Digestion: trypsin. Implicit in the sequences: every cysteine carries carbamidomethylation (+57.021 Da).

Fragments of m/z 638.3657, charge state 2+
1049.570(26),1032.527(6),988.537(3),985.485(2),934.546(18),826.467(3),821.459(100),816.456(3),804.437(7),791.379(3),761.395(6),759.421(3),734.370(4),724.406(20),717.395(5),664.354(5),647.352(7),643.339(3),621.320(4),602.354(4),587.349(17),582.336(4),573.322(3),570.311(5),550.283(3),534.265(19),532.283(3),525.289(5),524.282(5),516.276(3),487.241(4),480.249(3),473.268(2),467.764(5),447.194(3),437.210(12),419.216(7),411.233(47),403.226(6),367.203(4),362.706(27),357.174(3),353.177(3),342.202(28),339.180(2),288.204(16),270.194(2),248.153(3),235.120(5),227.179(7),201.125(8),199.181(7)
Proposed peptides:
  LLDLPHK[Propionyl]DLR, 0.90
PTMs: propionylation on K7 | Bonds covered: 7 of 9 | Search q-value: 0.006 | Precursor neutral mass: 1274.717 Da
Ions assigned: 288.204 is y2; 403.226 is y3; 587.349 is y4; 724.406 is y5; 362.706 is y5^2; 821.459 is y6; 411.233 is y6^2; 934.546 is y7; 1049.570 is y8; 525.289 is y8^2; 342.202 is b3; 988.537 is b8; 804.437 is y6-NH3; 516.276 is y8-H2O^2; 573.322 is y9-NH3^2; 199.181 is a2; 235.120 is int(PH); 437.210 is int(HK[Propionyl]D); 534.265 is int(PHK[Propionyl]D); 647.352 is int(PHK[Propionyl]DL)